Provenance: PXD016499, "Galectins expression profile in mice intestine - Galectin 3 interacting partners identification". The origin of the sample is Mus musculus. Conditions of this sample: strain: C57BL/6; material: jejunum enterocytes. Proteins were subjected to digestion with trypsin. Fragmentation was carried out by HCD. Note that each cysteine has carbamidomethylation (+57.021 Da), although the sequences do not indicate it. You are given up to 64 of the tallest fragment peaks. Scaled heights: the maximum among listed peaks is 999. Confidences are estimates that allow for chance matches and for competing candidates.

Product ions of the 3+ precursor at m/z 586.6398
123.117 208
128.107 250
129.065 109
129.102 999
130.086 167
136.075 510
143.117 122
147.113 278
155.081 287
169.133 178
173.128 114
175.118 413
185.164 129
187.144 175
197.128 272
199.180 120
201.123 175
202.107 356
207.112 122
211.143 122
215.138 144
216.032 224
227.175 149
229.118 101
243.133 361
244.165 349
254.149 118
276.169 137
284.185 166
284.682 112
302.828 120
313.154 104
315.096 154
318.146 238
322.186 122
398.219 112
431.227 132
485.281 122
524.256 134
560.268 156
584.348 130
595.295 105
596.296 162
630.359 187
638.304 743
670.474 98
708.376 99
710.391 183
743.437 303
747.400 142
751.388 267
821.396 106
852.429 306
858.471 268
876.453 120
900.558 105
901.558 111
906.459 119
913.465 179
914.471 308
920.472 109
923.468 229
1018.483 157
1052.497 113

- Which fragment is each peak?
  175.118: y1; 322.186: y2; 524.256: y3; 638.304: y4; 751.388: y5; 852.429: y6; 923.468: y7; 1052.497: y8; 276.169: b2; 906.459: b8; 207.112: b4-NH3^2; 318.146: int. PGY; 431.227: int. PGYL; 560.268: int. PGYLE; 136.075: immonium Y

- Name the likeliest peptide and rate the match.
  * FKPGYLEATLNW[Oxidation]FR	0.90

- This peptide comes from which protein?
  Inorganic pyrophosphatase 2, mitochondrial (Ppa2, Q91VM9), residues 221 to 234.